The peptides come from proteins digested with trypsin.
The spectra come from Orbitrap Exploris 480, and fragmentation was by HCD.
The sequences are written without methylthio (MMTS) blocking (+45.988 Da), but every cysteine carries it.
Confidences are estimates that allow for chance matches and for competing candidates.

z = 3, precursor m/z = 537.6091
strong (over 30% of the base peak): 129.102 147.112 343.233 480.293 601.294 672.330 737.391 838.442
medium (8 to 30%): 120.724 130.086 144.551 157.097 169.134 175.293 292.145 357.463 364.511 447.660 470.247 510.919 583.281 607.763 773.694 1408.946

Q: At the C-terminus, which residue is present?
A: K = lysine.

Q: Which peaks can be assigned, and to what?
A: y1-H2O+ (129.102), y1-NH3+ (130.086), y1+ (147.112), b6-H2O++ (292.145), y3+ (343.233), y8++ (470.247), y4+ (480.293), b6-H2O+ (583.281), b6+ (601.294), b7+ (672.330), y6+ (737.391), y7+ (838.442)

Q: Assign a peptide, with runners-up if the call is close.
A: KAGQSEATTEQHPVK
Estimated confidence: very high

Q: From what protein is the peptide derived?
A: Agenet domain-containing protein (AXG93_3893s1370, A0A176WAB5), residues 592 to 606 (shared; other genes: 1).